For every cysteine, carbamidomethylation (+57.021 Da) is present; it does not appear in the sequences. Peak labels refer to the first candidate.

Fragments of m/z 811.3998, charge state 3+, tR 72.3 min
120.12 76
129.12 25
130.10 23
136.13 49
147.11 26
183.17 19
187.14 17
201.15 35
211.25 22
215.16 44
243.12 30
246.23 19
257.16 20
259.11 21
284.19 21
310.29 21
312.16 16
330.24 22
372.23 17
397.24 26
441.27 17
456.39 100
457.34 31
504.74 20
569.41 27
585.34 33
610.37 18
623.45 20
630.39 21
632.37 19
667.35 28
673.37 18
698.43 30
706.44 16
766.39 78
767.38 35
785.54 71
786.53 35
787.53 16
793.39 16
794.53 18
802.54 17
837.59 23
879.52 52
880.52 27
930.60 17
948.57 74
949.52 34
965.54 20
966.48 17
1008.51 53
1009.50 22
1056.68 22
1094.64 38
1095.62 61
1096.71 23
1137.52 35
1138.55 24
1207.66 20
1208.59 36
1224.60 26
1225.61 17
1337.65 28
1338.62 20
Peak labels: 147.11 y1 | 246.23 y2 | 456.39 y4 | 585.34 y5 | 698.43 y6 | 785.54 y7 | 948.57 y8 | 1095.62 y9 | 1224.60 y10 | 610.37 b5 | 667.35 b6 | 766.39 b7 | 879.52 b8 | 1008.51 b9 | 504.74 b9++ | 1137.52 b10 | 569.41 b10++ | 1208.59 b11 | 1337.65 b12 | 129.12 y1-H2O | 930.60 y8-H2O | 1207.66 y10-NH3 | 211.25 b2-H2O | 201.15 a2 | 120.12 Imm-F | 136.13 Imm-Y | 457.34 y4 iso1 | 767.38 b7 iso1 | 786.53 y7 iso1 | 880.52 b8 iso1 | 949.52 y8 iso1 | 1009.50 b9 iso1 | 1096.71 y9 iso1 | 1138.55 b10 iso1 | 1225.61 y10 iso1 | 1338.62 b12 iso1
Suggested sequence: DLHDEGVLEEAEFYSIEPLVK 99%
Modifications: none | Chemical formula: C110H166N24O38 | Theoretical neutral mass: 2431.1795 Da | Precursor error: -0.8 ppm | Protein: BTB domain-containing protein (A0A913Y9M9) | Position in protein: 85-105 | Protein's organism: Exaiptasia diaphana | Precursor neutral mass: 2431.178 Da

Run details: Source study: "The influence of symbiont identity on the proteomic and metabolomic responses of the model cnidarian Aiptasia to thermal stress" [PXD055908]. The sample analysed here came from Exaiptasia diaphana. Recorded for this sample: material: host tissue fraction (symbionts removed). Protease for the digest: trypsin. Instrument: Orbitrap Fusion Lumos, HCD. The fragment scans are low resolution (about ±0.5 m/z).